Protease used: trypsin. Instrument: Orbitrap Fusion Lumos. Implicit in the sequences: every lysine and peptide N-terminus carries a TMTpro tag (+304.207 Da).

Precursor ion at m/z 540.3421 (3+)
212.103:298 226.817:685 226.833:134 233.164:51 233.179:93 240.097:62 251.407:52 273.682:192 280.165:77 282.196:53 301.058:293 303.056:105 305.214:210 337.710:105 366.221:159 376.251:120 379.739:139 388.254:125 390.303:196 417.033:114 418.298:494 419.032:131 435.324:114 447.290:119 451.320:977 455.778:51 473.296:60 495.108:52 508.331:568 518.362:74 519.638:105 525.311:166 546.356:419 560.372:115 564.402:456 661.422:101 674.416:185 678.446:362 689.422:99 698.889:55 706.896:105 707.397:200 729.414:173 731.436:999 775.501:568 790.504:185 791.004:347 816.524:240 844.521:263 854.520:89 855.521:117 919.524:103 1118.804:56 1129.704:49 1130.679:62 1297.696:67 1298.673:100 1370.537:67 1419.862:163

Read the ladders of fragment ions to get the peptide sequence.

For the precursor at m/z 540.3421 in charge state 3+, the neutral mass is 1618.004 Da.

y series, reading in from the C-terminus, initial value water plus a proton (19.018):
y1 451.320: +432.302 = K(+304.21)
y2 564.402: +113.082 = L/I
y3 678.446: +114.044 = N
y4 775.501: +97.055 = P
From the final y ion to the full peptide (MH+): 843.51 = a gap, left open

b fragments, read from the N-terminus, starting with one proton (1.007):
b1 418.298: +417.291 = L/I with the terminal +304.21
b2 546.356: +128.058 = Q
b3 674.416: +128.060 = Q
b4 731.436: +57.020 = G
b5 844.521: +113.085 = L/I

The spectrum matches LQQGLPNIK, whose calculated mass is 1618.006 Da. Telling L from I takes more than these masses.

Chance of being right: 99%
Peaks accounted for:
451.320 → y1 +K
564.402 → y2 +I
678.446 → y3 +N
775.501 → y4 +P
388.254 → y4^2
418.298 → b1 +L
546.356 → b2 +Q
674.416 → b3 +Q
731.436 → b4 +G
844.521 → b5 +L
661.422 → y3-17
379.739 → y4-17^2
390.303 → a1
518.362 → a2
816.524 → a5
212.103 → internal PN
305.214 → intact tag